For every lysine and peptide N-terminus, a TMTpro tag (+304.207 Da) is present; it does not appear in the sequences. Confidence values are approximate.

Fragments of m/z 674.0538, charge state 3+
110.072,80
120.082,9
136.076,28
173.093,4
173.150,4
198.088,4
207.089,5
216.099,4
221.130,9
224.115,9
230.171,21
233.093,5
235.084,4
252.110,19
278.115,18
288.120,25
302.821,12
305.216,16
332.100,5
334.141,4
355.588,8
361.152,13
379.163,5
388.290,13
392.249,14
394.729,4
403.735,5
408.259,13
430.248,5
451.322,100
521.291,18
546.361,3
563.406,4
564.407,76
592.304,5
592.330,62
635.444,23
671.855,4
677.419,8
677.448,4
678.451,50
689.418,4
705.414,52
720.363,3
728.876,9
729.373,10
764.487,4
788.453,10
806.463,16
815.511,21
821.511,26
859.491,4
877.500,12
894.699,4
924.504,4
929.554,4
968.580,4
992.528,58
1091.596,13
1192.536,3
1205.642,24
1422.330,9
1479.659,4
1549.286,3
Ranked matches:
  SEAITADVNHNLK: very strong
Molecular formula: C75[13C]14H148N20[15N]4O28
Monoisotopic mass: 2019.1246 Da
Intensity explained: 72%
Bonds covered: 12 of 12
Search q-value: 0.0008
Protein match: UDP-N-acetylhexosamine pyrophosphorylase (Uap1, Q91YN5)
Position in protein: 460-472
Neutral mass: 2019.140 Da
Ions assigned:
y1	451.322
y2	564.407
y3	678.451
y4	815.511
y4^2+	408.259
y5	929.554
b1	392.249
b2	521.291
b3	592.330
b4	705.414
b5	806.463
b6	877.500
b7	992.528
b8	1091.596
b9	1205.642
b10^2+	671.855
b11^2+	728.876
b5-18	788.453
b6-18	859.491
b11-17^2+	720.363
a4	677.419
TA internal	173.093
NH-28 internal	224.115
NH internal	252.110
TAD internal	288.120
imm. H	110.072
cleaved tag	305.216
b11^2+ iso1	729.373

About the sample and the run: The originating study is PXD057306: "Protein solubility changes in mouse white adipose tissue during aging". The origin of the sample is Mus musculus. The sample: run type: fraction series; material: white adipose tissue; fraction: basic pH reverse phase fraction 26. For digestion, trypsin was used. The instrument in this experiment was Q Exactive HF; ions were fragmented by HCD.